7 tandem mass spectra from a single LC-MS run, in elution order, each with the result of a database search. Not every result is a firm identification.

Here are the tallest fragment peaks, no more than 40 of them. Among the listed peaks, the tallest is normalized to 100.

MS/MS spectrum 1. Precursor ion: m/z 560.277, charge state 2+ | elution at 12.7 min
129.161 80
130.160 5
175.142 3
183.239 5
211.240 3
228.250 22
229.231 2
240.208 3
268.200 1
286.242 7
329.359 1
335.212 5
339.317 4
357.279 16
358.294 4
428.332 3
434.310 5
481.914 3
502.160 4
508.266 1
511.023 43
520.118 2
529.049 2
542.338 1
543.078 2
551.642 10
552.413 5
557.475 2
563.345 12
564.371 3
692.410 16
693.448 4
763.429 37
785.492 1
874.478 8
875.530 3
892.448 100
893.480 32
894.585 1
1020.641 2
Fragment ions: no ion series assigned
Assignment: VKEAEEVC[+57.0215]R
Confidence in the match: 60%
Observed mass: 1118.539 Da

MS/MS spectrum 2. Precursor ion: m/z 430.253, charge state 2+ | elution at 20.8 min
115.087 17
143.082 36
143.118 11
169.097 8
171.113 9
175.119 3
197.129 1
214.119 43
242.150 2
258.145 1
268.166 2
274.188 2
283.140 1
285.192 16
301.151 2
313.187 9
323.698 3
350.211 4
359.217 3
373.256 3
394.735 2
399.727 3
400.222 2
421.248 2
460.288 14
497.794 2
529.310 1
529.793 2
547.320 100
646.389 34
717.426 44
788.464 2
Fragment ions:
  175.119 y(1)+
  274.188 y(2)+
  373.256 y(3)+
  460.288 y(4)+
  547.320 y(5)+
  646.389 y(6)+
  323.698 y(6)++
  717.426 y(7)+
  359.217 y(7)++
  788.464 y(8)+
  394.735 y(8)++
  143.082 b(2)+
  214.119 b(3)+
  313.187 b(4)+
  400.222 b(5)+
  529.310 y(5)-H2O+
  350.211 y(7)-H2O++
  115.087 a(2)+
  285.192 a(4)+
  421.248 precursor-H2O++
  143.118 AV-CO internal
  171.113 AV internal
  242.150 AAV internal
  258.145 AVS internal
Assignment: AAAVSSVVR
Confidence in the match: 99%
Calculated mass: 858.4923 Da; Observed mass: 858.491 Da

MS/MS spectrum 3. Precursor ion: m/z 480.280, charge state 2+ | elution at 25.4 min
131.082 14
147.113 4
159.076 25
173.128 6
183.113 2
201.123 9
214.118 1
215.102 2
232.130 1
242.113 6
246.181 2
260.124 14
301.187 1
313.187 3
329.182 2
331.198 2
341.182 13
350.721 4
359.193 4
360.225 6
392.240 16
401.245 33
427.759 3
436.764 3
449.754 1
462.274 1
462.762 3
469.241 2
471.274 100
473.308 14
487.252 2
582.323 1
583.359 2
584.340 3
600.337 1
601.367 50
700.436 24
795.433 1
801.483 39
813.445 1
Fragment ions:
  147.113 y(1)+
  246.181 y(2)+
  360.225 y(3)+
  473.308 y(4)+
  601.367 y(5)+
  301.187 y(5)++
  700.436 y(6)+
  350.721 y(6)++
  801.483 y(7)+
  401.245 y(7)++
  436.764 y(8)++
  159.076 b(2)+
  260.124 b(3)+
  359.193 b(4)+
  487.252 b(5)+
  600.337 b(6)+
  813.445 b(8)+
  584.340 y(5)-NH3+
  392.240 y(7)-H2O++
  427.759 y(8)-H2O++
  242.113 b(3)-H2O+
  341.182 b(4)-H2O+
  469.241 b(5)-H2O+
  582.323 b(6)-H2O+
  795.433 b(8)-H2O+
  131.082 a(2)+
  232.130 a(3)+
  331.198 a(4)+
  471.274 precursor-H2O++
  173.128 TV-CO internal
  183.113 TV-H2O internal
  201.123 TV internal
  214.118 NV internal
  329.182 TVQ internal
Assignment: SATVQINVK
Confidence in the match: 99%
Calculated mass: 958.5447 Da; Observed mass: 958.545 Da

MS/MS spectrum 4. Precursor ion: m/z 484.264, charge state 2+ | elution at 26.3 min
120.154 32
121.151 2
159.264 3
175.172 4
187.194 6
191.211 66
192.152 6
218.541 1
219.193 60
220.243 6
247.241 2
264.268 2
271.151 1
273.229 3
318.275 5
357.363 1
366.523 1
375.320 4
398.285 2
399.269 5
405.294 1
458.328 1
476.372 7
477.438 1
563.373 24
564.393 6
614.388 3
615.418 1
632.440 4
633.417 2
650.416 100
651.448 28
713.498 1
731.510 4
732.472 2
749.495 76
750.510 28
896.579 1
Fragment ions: no ion series assigned
Assignment: AFVSSTSIR
Confidence in the match: 60%
Observed mass: 966.513 Da

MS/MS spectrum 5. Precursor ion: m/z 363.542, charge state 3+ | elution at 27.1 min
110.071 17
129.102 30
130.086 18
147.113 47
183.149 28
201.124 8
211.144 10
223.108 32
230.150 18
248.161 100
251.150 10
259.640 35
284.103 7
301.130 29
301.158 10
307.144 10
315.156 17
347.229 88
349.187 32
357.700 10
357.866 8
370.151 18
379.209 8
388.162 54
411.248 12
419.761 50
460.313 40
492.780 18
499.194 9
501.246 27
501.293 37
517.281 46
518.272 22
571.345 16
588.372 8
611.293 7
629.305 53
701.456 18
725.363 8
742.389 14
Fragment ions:
  147.113 y(1)+
  248.161 y(2)+
  347.229 y(3)+
  460.313 y(4)+
  588.372 y(5)+
  701.456 y(6)+
  419.761 y(7)++
  501.293 y(8)++
  388.162 b(3)+
  501.246 b(4)+
  629.305 b(5)+
  315.156 b(5)++
  742.389 b(6)+
  129.102 y(1)-H2O+
  130.086 y(1)-NH3+
  230.150 y(2)-H2O+
  571.345 y(5)-NH3+
  411.248 y(7)-NH3++
  492.780 y(8)-NH3++
  370.151 b(3)-H2O+
  611.293 b(5)-H2O+
  725.363 b(6)-NH3+
  223.108 a(2)+
  357.866 precursor-NH3+++
  201.124 VT internal
  251.150 HL internal
  301.130 YH internal
  379.209 HLQ internal
  110.071 immonium H
Assignment: SYHLQIVTK
Confidence in the match: 99%
Calculated mass: 1087.6026 Da; Observed mass: 1087.604 Da

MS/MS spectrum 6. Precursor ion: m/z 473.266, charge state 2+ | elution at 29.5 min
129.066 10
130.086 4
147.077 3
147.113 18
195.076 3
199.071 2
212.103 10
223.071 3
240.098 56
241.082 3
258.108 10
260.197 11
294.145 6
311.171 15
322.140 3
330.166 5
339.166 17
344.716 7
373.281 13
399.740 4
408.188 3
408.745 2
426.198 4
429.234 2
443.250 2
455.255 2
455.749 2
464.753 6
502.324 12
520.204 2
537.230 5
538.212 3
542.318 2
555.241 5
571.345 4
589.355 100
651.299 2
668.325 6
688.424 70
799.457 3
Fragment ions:
  147.113 y(1)+
  260.197 y(2)+
  373.281 y(3)+
  502.324 y(4)+
  589.355 y(5)+
  688.424 y(6)+
  344.716 y(6)++
  408.745 y(7)++
  258.108 b(2)+
  130.086 y(1)-NH3+
  571.345 y(5)-H2O+
  799.457 y(7)-NH3+
  399.740 y(7)-H2O++
  240.098 b(2)-H2O+
  241.082 b(2)-NH3+
  339.166 b(3)-H2O+
  426.198 b(4)-H2O+
  555.241 b(5)-H2O+
  668.325 b(6)-H2O+
  464.753 precursor-NH3++
  330.166 SEL internal
  429.234 VSEL internal
  443.250 SELI internal
Assignment: EQVSELIK
Confidence in the match: 99%
Calculated mass: 944.5179 Da; Observed mass: 944.517 Da

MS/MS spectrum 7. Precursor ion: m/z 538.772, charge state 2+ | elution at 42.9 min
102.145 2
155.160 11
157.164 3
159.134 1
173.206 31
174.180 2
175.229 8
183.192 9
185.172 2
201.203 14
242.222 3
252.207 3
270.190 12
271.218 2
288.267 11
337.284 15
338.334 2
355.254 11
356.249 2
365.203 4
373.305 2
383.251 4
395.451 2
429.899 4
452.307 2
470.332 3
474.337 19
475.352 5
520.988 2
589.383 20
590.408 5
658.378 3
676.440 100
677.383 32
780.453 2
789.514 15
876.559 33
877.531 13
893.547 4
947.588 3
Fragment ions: no ion series assigned
Assignment: EASISDWLR
Confidence in the match: 60%
Observed mass: 1075.529 Da

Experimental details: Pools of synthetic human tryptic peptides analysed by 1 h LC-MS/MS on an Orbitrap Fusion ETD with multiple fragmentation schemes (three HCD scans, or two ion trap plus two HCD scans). Recorded for this sample: run type: standard. The method of fragmentation was HCD. The sample consists of synthetic peptides.